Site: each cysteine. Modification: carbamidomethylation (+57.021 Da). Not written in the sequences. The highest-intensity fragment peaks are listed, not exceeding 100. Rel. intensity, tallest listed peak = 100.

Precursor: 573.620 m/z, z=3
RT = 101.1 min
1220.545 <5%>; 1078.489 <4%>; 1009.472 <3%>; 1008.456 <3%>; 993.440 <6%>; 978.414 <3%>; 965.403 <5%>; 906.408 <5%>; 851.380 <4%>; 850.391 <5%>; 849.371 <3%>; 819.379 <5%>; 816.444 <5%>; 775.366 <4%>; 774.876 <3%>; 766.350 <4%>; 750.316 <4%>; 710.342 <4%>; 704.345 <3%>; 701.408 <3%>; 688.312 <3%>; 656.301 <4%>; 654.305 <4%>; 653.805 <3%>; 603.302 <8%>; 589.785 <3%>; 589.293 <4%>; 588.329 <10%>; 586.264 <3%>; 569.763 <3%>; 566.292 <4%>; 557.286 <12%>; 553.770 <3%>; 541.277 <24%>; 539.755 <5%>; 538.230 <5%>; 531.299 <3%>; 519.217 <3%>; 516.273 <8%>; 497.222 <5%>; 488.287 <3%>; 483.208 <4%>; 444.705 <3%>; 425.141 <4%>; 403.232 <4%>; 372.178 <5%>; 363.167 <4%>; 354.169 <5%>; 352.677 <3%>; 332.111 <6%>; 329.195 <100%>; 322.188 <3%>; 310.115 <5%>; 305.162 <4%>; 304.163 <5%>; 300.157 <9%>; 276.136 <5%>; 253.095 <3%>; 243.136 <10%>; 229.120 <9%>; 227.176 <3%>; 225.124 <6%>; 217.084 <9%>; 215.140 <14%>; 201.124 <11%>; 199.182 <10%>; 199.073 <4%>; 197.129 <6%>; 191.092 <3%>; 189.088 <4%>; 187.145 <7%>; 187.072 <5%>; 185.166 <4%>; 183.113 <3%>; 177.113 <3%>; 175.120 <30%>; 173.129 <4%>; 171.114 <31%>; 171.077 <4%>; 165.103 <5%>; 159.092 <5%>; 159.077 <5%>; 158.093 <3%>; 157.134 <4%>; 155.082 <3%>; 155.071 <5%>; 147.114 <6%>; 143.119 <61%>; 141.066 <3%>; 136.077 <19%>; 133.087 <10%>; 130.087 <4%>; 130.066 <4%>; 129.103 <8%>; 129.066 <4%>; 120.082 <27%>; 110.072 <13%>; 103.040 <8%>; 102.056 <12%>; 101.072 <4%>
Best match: AVELEVLDGHDPDPGR
Reliability: 0.99
Modifications: none
Formula: C73H115N21O27
Explained intensity: 55%
Order taken from the database: A1-V2, G9-H10, P12-D13, P14-G15
Annotation: {"immonium E": 102.056, "immonium H": 110.072, "a2": 143.119, "internal PG": 155.082, "y1-NH3": 158.093, "y3++": 165.103, "b2": 171.114, "y1": 175.120, "internal VE-CO": 201.124, "internal EL-CO": 215.140, "internal EL-H2O": 225.124, "internal VE": 229.120, "internal EL": 243.136, "internal HD": 253.095, "b3": 300.157, "internal DGH": 310.115, "y3": 329.195, "internal ELE-H2O": 354.169, "internal ELE": 372.178, "internal DGHD": 425.141, "y9++": 483.208, "y10++": 539.755, "y5": 541.277, "y11++": 589.293, "b11++": 589.785, "y12++": 653.805, "y12++ iso1": 654.305, "y6": 656.301, "y13++": 710.342, "y14-NH3++": 766.350, "y14++": 774.876, "y7-H2O": 775.366, "y8": 850.391, "y9": 965.403, "y10": 1078.489}

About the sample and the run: The sample is from Homo sapiens. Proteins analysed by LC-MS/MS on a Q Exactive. Sample details: method: Q Exactive, LC-MS/MS. Fragmentation mode: HCD.